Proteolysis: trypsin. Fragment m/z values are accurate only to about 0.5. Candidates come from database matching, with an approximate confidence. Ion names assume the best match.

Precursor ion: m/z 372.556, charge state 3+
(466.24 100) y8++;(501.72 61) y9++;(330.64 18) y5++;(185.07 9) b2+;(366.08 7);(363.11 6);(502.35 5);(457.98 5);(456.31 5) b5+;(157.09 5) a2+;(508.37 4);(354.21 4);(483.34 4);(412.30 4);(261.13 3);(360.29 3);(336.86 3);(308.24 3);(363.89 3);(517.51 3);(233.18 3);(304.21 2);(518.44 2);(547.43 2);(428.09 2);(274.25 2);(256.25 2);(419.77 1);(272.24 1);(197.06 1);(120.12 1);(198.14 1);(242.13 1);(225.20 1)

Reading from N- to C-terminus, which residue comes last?
Lysine (K)

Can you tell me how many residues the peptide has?
Length: 10 residues.

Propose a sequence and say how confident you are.
IAGVDIPR[Label:13C(6)15N(4)]EK[Label:13C(6)15N(2)] (confidence 99%)

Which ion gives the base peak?
m/z 466.24 = y8++; the last 8 residues (GVDIPREK), charge 2+.